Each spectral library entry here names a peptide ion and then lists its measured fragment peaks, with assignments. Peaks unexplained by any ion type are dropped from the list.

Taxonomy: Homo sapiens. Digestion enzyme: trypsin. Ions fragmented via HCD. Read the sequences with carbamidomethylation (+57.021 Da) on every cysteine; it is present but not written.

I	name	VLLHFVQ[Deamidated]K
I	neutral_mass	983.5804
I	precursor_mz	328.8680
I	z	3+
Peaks
110.0718   100 [immonium H],
120.0812   29 [immonium F],
129.1026   72 [y1-H2O],
130.0866   62 [y1-NH3],
147.1131   52 [y1],
185.1652   63 [a2],
213.1604   12 [b2],
258.1452   72 [y2-H2O],
276.1559   35 [y2],
364.2343   29 [LLH internal],
375.2249   36 [y3],
376.1869   8 [FVQ[Deamidated] internal],
384.2035   26 [HFV internal],
386.7208   24 [y6++],
398.2191   35 [LHF internal],
443.2629   7 [y7++],
497.2888   12 [LHFV internal],
511.3033   9 [LLHF internal],
513.2475   37 [HFVQ[Deamidated] internal],
522.2932   93 [y4],
610.3699   6 [b5],
659.3527   60 [y5],
772.4354   8 [y6]
Reliability: 0.99

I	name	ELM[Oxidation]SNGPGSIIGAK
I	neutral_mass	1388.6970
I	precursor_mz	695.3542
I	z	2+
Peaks
129.1022   37 [y1-H2O],
130.0867   23 [y1-NH3],
147.1127   51 [y1],
215.1391   33 [a2],
218.1498   19 [y2],
235.0751   17 [M[Oxidation]S internal],
243.1331   18 [b2],
261.1262   21 [LM[Oxidation] internal],
275.1711   95 [y3],
372.1580   97 [b3-H2O],
388.2560   46 [y4],
390.1691   26 [b3],
501.3389   10 [y5],
565.7820   20 [y12-NH3++],
574.2874   10 [y12++],
742.4496   65 [y8],
799.4675   100 [y9],
913.5065   41 [y10],
983.5120   24 [y11-NH3],
1000.5435   94 [y11]
Reliability: 0.99

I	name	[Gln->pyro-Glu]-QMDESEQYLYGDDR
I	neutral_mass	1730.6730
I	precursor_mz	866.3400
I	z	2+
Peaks
175.1195   6 [y1],
199.0720   3 [ES-H2O internal],
217.0828   3 [ES internal],
243.0810   2 [b2],
245.0779   26 [DE internal],
290.1464   23 [y2],
314.0987   3 [DES-H2O internal],
332.1112   2 [DES internal],
345.1408   3 [SEQ internal],
358.1084   13 [b3],
405.1736   3 [y3],
459.1566   3 [a4],
462.1952   100 [y4],
469.1407   3 [b4-H2O],
487.1507   30 [b4],
556.1742   9 [b5-H2O],
574.1840   13 [b5],
625.2589   98 [y5],
685.2139   21 [b6-H2O],
703.2262   9 [b6],
738.3438   51 [y6],
813.2726   4 [b7-H2O],
831.2856   20 [b7],
901.4068   46 [y7],
976.3450   9 [b8-H2O],
994.3469   69 [b8],
1029.4655   28 [y8],
1107.4282   13 [b9],
1245.5465   17 [y10]
Reliability: 0.90

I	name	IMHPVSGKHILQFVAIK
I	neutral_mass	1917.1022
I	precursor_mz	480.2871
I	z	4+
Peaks
110.0725   49 [immonium H],
120.0820   27 [immonium F],
129.1035   32 [y1-H2O],
130.0875   19 [y1-NH3],
147.1141   36 [y1],
169.1350   38 [PV-CO internal],
197.1302   8 [PV internal],
217.1389   22 [a2],
235.1205   8 [HP internal],
241.1139   18 [MH-CO internal],
242.1525   10 [LQ internal],
260.1994   18 [y2],
269.1090   100 [MH internal],
318.1839   9 [FVA internal],
331.2370   31 [y3],
382.1938   36 [b3],
430.3059   19 [y4],
469.2822   9 [PVSGK internal],
494.2656   6 [b9++],
512.9855   7 [y14+++],
534.8378   10 [y9++],
550.8121   9 [b10++],
558.6729   10 [y15+++],
577.3760   21 [y5],
602.3531   6 [y16+++],
670.9173   20 [y12++],
688.4086   7 [y6-NH3],
705.4340   15 [y6],
720.4429   12 [y13++],
760.4641   12 [y14-NH3++],
768.9728   69 [y14++],
818.5209   20 [y7],
931.6033   10 [y8],
1068.6610   8 [y9]
Reliability: 0.99

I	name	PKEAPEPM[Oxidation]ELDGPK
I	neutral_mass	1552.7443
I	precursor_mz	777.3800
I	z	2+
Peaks
129.1029   89 [y1-H2O],
226.1555   84 [b2],
301.1887   59 [y3],
355.1996   56 [b3],
398.2400   10 [a4],
426.2347   66 [b4],
529.2996   8 [y5],
602.2465   8 [PM[Oxidation]ELD internal],
652.3311   14 [b6],
728.8551   33 [y13++],
745.3864   61 [parent-CH4SO++],
768.8678   9 [parent-NH3++],
902.4295   41 [y8],
1128.5347   100 [y10],
1135.5621   26 [y11-CH4SO],
1199.5588   39 [y11],
1328.6168   28 [y12]
Reliability: 0.99